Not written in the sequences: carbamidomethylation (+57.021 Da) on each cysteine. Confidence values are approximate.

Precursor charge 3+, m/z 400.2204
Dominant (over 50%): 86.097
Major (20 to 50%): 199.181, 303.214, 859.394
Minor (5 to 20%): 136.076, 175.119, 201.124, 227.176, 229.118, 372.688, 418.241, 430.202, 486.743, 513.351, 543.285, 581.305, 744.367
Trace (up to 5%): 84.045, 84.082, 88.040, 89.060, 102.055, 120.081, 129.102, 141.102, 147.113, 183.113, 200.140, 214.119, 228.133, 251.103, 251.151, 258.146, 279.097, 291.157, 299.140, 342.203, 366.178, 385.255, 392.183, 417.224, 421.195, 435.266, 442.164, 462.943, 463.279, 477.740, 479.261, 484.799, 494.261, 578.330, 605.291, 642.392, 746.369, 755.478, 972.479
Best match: IILDYYDKR
Reliability: 99%
Modifications: none | Molecular formula: C56H87N13O16 | Monoisotopic mass: 1197.6394 Da | Precursor mass error: -0.0 ppm | Intensity explained: 84% | Cleavages seen: 8 of 8 | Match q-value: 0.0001 | Protein: Endonuclease CUE2 (CUE2, P36075) | Position in protein: 161-169 | Precursor neutral mass: 1197.639 Da | Order taken from the database: none
Identified fragments: 175.12 = y(1), 303.21 = y(2), 418.24 = y(3), 581.31 = y(4), 291.16 = y(4)^2, 744.37 = y(5), 372.69 = y(5)^2, 859.39 = y(6), 430.20 = y(6)^2, 972.48 = y(7), 486.74 = y(7)^2, 543.29 = y(8)^2, 227.18 = b(2), 421.20 = y(6)-H2O^2, 477.74 = y(7)-H2O^2, 199.18 = a(2), 201.12 = internal-LD-CO, 229.12 = internal-LD, 251.10 = internal-DY-CO, 279.10 = internal-DY, 342.20 = internal-ILD, 392.18 = internal-LDY, 442.16 = internal-DYY, 84.08 = imm(K-NH3), 86.10 = imm(L/I), 88.04 = imm(D), 136.08 = imm(Y)

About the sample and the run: Organism(s): Saccharomyces cerevisiae. The study asks how nucleocytoplasmic shuttling of the yeast mRNA decay factor Xrn1, imported by the karyopherin Kap120 through two nuclear localization sequences, controls mRNA synthesis and decay. Proteomics runs profile the interactome of FLAG-tagged Xrn1 purified from yeast. Protease: trypsin. Mass spectrometer: Q Exactive. Fragmentation method: HCD.